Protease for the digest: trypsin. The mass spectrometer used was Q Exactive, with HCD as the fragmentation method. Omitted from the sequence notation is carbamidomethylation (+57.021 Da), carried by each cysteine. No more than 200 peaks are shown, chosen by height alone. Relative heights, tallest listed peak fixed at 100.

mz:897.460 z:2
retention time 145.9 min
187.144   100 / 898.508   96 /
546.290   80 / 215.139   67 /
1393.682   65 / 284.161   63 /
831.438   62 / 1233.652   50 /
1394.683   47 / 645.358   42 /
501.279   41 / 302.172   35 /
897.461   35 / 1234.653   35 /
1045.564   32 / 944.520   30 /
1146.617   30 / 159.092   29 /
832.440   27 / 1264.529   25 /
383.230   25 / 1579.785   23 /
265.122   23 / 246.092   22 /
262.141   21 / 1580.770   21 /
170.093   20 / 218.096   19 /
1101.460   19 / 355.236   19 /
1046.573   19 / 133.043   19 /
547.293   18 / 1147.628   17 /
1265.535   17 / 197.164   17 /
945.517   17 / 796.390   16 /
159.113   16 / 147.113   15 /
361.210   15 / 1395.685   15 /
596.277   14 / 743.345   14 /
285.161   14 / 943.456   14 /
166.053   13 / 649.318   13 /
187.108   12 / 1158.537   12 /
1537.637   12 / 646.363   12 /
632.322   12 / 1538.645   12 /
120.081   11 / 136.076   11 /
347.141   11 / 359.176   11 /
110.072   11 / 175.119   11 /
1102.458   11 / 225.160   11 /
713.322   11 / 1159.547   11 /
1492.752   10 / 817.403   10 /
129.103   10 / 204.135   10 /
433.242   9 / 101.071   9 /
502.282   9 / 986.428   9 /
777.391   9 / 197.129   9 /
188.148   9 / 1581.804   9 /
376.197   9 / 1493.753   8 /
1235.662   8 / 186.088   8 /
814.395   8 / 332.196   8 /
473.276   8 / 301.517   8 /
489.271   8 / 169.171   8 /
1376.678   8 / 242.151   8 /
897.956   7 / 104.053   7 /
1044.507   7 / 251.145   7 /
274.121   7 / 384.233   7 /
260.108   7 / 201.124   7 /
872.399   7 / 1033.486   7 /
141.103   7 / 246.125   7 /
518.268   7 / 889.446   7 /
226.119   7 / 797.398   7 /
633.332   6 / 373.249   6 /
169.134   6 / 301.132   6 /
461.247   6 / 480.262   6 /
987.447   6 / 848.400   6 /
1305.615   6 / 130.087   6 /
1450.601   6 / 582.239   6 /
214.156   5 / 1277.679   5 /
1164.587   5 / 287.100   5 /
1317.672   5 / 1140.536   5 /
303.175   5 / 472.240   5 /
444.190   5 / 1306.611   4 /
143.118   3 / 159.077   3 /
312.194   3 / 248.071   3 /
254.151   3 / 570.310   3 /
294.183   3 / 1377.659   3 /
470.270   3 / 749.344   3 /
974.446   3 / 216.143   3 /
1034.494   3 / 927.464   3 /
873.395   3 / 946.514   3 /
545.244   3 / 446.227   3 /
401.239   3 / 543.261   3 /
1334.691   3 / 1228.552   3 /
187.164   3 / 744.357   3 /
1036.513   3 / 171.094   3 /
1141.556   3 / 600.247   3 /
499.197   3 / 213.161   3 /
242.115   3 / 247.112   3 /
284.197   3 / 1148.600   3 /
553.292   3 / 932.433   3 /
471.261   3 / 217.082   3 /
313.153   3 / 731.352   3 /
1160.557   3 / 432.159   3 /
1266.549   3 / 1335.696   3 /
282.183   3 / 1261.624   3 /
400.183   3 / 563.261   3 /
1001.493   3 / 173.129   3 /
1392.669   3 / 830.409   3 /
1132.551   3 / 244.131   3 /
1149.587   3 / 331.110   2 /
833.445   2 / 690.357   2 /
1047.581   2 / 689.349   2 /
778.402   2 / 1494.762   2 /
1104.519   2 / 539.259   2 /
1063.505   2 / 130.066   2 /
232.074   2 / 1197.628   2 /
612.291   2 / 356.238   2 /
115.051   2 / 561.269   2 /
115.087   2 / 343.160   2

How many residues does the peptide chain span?
16 residues.

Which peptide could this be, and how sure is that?
TLSVCSTTLWVGQVDK [very strong]

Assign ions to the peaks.
187.144 = a2+, 546.290 = y5+, 215.139 = b2+, 1393.682 = y12+, 284.161 = b3-H2O+, 831.438 = y7+, 1233.652 = y11+, 1394.683 = y12+ iso1, 645.358 = y6+, 302.172 = b3+, 897.461 = parent++, 1234.653 = y11+ iso1, 1045.564 = y9+, 944.520 = y8+, 1146.617 = y10+, 159.092 = immonium W, 832.440 = y7+ iso1, 383.230 = b4-H2O+, 1579.785 = y14+, 262.141 = y2+, 1046.573 = y9+ iso1, 133.043 = immonium C(cam), 547.293 = y5+ iso1, 1147.628 = y10+ iso1, 945.517 = y8+ iso1, 159.113 = internal SV-CO, 147.113 = y1+, 361.210 = y3+, 1395.685 = y12+ iso2, 187.108 = internal SV, 646.363 = y6+ iso1, 347.141 = internal SVC, 1492.752 = y13+, 129.103 = y1-H2O+, 101.071 = immonium Q, 197.129 = b2-H2O+, 188.148 = a2+ iso1, 1493.753 = y13+ iso1, 1235.662 = y11+ iso2, 186.088 = internal GQ, 489.271 = y4+, 897.956 = parent++ iso1, 384.233 = b4-H2O+ iso1, 260.108 = internal VC, 201.124 = internal LS, 130.087 = y1-NH3+, 303.175 = b3+ iso1, 472.240 = y4-NH3+, 248.071 = internal CS, 216.143 = b2+ iso1, 946.514 = y8+ iso2, 401.239 = b4+, 543.261 = b5-H2O+, 471.261 = y4-H2O+, 400.183 = internal GQVD, 173.129 = internal LS-CO, 244.131 = y2-H2O+, 833.445 = y7+ iso2, 1047.581 = y9+ iso2, 1494.762 = y13+ iso2, 561.269 = b5+, 343.160 = internal QVD

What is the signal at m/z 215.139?
That peak, m/z 215.139, is b2+: the first 2 residues (TL), charge 1+.

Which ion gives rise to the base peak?
The annotation at m/z 187.144 is a2+, which stands for the first 2 residues (TL), charge 1+, minus CO.

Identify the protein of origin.
SR-related and CTD-associated factor 8 (SCAF8, Q9UPN6, Homo sapiens), residues 471 to 486; the same sequence is also encoded elsewhere (other genes: 7).

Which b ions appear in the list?
b2, b3, b4 and b5.